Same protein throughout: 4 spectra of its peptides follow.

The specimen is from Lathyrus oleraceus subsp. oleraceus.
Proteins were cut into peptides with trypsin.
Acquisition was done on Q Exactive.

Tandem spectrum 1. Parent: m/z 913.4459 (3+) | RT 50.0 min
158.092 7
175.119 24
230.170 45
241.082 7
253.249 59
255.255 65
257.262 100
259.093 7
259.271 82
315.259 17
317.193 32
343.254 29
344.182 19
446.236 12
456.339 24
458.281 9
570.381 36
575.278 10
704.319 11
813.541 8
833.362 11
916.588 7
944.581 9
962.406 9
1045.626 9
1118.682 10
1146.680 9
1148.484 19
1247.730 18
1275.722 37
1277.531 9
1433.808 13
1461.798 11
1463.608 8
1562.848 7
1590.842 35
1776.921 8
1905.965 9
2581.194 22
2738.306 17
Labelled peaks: 175.119 y1 | 317.193 y3 | 446.236 y4 | 575.278 y5 | 704.319 y6 | 833.362 y7 | 962.406 y8 | 1148.484 y9 | 1277.531 y10 | 1463.608 y11 | 458.281 b1 | 944.581 b3 | 1045.626 b4 | 1146.680 b5 | 1275.722 b6 | 1461.798 b7 | 1590.842 b8 | 1776.921 b9 | 1905.965 b10 | 158.092 y1-NH3 | 916.588 a3 | 1118.682 a5 | 1247.730 a6 | 1433.808 a7 | 1562.848 a8 | 2738.306 prec | 230.170 cleaved tag
Match: (+229.16)-K(+100.02)K(+229.16)ETTEWEWEEEEEAAR (confidence 90%)

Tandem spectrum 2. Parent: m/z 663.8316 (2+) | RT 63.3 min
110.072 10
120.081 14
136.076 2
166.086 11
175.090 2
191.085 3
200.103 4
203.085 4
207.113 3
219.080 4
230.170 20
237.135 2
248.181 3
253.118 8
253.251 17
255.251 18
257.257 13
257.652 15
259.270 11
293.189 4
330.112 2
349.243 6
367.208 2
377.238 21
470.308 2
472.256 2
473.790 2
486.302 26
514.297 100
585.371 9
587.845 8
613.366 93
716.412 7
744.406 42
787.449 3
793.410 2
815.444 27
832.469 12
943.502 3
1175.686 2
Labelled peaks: 166.086 y1 | 253.118 y2 | 377.238 b1 | 514.297 b2 | 613.366 b3 | 744.406 b4 | 815.444 b5 | 943.502 b6 | 472.256 b6²⁺ | 349.243 a1 | 486.302 a2 | 585.371 a3 | 716.412 a4 | 787.449 a5 | 175.090 internal-MA-CO | 191.085 internal-MS-CO | 200.103 internal-AQ | 203.085 internal-MA | 219.080 internal-MS | 237.135 internal-HV | 110.072 Imm-H | 120.081 Imm-F | 230.170 cleaved tag
Match: (+229.16)-FHVMAQMSF (confidence 99%)

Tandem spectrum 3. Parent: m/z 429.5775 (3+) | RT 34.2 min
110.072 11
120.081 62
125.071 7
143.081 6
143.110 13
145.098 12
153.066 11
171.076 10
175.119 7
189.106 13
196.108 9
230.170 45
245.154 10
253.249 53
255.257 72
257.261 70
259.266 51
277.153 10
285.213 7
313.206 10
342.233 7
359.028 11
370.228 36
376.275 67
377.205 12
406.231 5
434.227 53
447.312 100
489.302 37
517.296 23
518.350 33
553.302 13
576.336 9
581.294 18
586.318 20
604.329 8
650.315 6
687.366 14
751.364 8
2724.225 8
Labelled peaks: 376.275 y1 | 447.312 y2 | 518.350 y3 | 377.205 b1 | 434.227 b2 | 581.294 b3 | 370.228 b2-CH4SO | 517.296 b3-CH4SO | 604.329 b4-CH4SO | 650.315 b4-H2O | 751.364 b5-H2O | 406.231 a2 | 553.302 a3 | 120.081 Imm-F | 230.170 cleaved tag
Match: (+229.16)-M(+15.99)GFSTAAK(+229.16) (confidence 99%)

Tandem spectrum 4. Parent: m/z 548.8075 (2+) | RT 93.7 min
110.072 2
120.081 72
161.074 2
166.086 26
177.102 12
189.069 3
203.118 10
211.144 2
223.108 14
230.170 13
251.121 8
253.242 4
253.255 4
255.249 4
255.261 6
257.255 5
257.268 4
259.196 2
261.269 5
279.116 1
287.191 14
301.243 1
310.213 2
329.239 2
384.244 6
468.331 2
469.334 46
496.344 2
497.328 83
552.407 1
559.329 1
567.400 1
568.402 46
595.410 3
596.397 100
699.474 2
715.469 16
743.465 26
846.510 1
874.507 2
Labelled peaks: 166.086 y1 | 223.108 y2 | 287.191 b1 | 384.244 b2 | 497.328 b3 | 596.397 b4 | 743.465 b5 | 874.507 b6 | 259.196 a1 | 469.334 a3 | 568.402 a4 | 715.469 a5 | 846.510 a6 | 161.074 internal-MG-CO | 189.069 internal-MG | 211.144 internal-PL | 251.121 internal-FM-CO | 279.116 internal-FM | 310.213 internal-PLV | 120.081 Imm-F | 230.170 cleaved tag
Match: (+229.16)-GPLVFMGF (confidence 99%)

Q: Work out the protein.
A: Cupin type-1 domain-containing protein (KIW84_024656, A0A9D5BCZ9, Pisum sativum).

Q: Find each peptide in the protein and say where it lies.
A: FHVMAQMSF (341-349), GPLVFMGF (352-359), MGFSTAAK (357-364), KKETTEWEWEEEEEAAR (776-792).

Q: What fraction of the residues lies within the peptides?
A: That is 39 of 822 residues, so 5%.